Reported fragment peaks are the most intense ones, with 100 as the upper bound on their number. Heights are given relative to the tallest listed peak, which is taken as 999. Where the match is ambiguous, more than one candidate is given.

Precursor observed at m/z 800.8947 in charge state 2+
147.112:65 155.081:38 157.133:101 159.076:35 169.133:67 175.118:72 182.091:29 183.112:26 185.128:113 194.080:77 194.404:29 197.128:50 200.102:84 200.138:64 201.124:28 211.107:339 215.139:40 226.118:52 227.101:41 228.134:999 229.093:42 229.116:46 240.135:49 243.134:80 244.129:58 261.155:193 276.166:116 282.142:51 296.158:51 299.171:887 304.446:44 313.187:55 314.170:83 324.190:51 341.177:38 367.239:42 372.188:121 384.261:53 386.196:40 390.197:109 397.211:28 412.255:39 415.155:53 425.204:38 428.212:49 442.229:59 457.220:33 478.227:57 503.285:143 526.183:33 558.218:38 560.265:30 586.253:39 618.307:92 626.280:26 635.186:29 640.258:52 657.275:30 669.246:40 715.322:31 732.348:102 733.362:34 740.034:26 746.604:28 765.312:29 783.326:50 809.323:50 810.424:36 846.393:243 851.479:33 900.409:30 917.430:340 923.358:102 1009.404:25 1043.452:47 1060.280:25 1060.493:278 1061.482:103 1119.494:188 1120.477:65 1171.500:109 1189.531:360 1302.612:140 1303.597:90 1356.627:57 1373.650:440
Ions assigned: 228.134 b2, 299.171 b3, 1373.650 y12, 1189.531 y10, 917.430 y8, 211.107 b2-NH3, 1060.493 y9, 846.393 y7, 261.155 y2, 503.285 y4, 1302.612 y11, 372.188 y3-H2O, 185.128 int. AL, 390.197 y3, 732.348 y6, 157.133 int. AL-CO, 618.307 y5, 200.102 int. QA, 314.170 int. ALE, 243.134 int. LE, 147.112 y1, 200.138 a2, 442.229 int. QALE, 244.129 y2-NH3, 1356.627 y12-NH3, 313.187 int. QAL, 415.155 int. ANND, 384.261 a4, 282.142 b3-NH3, 296.158 int. ALE-H2O, 1043.452 y9-NH3, 229.116 int. DL, 229.093 int. NN, 215.139 int. LE-CO, 412.255 b4, 715.322 y6-NH3, 900.409 y8-NH3, 201.124 int. DL-CO
Peptide call: VQALEE[+14.0157]ANNDLENK
Estimated probability: 0.90
Other candidates: none
Modifications: methylation on E6 | Chemical formula: C66H109N19O27 | Precursor mass error: +0.5 ppm | Explained intensity: 72% | Bond coverage: 12 of 13 | Source protein: Keratin, type I cytoskeletal 9 (KRT9, P35527) | Location: 171-184 | Taxon: Homo sapiens | Observed mass: 1599.775 Da | Residues whose order the peaks leave open: V1-Q2

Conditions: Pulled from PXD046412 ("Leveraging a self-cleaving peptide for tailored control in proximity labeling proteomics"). Species of origin: Homo sapiens. The study tests a T2A self-cleaving peptide and a non-cleavable mutant as matched controls for TurboID proximity labeling, so that the protein of interest is present in both experimental and control setups. It is applied to find interactors of the glucocorticoid receptor and the SARS-CoV-2 nucleocapsid and NSP7 proteins in doxycycline-inducible human cells. Digested with trypsin. Instrument of acquisition: Q Exactive HF. Fragment peaks have been charge-reduced to 1+ wherever their charge could be determined.